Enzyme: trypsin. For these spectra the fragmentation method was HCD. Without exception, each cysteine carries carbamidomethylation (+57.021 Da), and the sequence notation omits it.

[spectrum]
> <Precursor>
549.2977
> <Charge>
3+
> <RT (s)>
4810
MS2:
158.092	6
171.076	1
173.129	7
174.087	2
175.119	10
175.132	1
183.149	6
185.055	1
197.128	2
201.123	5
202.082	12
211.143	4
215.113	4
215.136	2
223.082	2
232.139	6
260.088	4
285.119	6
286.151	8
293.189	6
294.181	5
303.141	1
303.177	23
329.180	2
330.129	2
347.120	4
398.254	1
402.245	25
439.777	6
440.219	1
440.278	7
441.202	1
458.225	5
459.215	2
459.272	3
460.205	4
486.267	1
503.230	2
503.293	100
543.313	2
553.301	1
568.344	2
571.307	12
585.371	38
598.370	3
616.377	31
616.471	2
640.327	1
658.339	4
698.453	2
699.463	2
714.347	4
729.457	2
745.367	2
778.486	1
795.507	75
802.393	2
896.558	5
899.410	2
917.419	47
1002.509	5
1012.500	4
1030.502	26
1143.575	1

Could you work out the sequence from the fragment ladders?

The neutral mass calculated from the precursor m/z 549.2977 and charge 3+ is 1644.871 Da.

y ladder from the C-terminus, baseline water + proton = 19.018:
y1 175.119: +156.101 = R
y2 232.139: +57.020 = G
y3 303.177: +71.038 = A
y4 402.245: +99.068 = V
y5 503.293: +101.048 = T
y6 616.377: +113.084 = L/I
y7 729.457: +113.080 = L/I
Step from the final y ion to the whole peptide (MH+): 916.42 = an unassigned stretch

b series, reading in from the N-terminus, initial value a proton (1.007):
b? 329.180: +328.173 = an unassigned stretch
b? 458.225: +129.045 = E
b? 571.307: +113.082 = L/I
b? 658.339: +87.032 = S
b? 745.367: +87.028 = S
b? 802.393: +57.026 = G
b? 917.419: +115.026 = D
b? 1030.502: +113.083 = L/I

The steps fix (328.173 Da)ELSSGDLLTVAGR, where a mass stands for residues that they leave open. Any L could be I.

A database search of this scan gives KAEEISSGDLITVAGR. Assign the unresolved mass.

The gap of 328.173 is KAE, calculated 328.175.
Total: 1644.868 Da calculated, 1644.871 Da from the precursor.

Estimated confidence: very strong, 99%
Matched peaks: 175.119 -> y1, 232.139 -> y2, 303.177 -> y3, 402.245 -> y4, 503.293 -> y5, 616.377 -> y6, 729.457 -> y7, 329.180 -> b3, 458.225 -> b4, 571.307 -> b5, 658.339 -> b6, 745.367 -> b7, 802.393 -> b8, 917.419 -> b9, 459.215 -> b9++, 1030.502 -> b10, 158.092 -> y1-NH3, 215.113 -> y2-NH3, 286.151 -> y3-NH3, 486.267 -> y5-NH3, 598.370 -> y6-H2O, 441.202 -> b4-NH3, 553.301 -> b5-H2O, 640.327 -> b6-H2O, 899.410 -> b9-H2O, 1012.500 -> b10-H2O, 543.313 -> a5, 1002.509 -> a10, 173.129 -> internal-IS-CO, 201.123 -> internal-IS, 260.088 -> internal-SGD, 330.129 -> internal-AEE, 347.120 -> internal-SSGD
Probably mixed in: NSTPIPVITR/2 at m/z 549.32, with 202.082 -> b2, 585.371 -> y5, 698.453 -> y6, 795.507 -> y7, 896.558 -> y8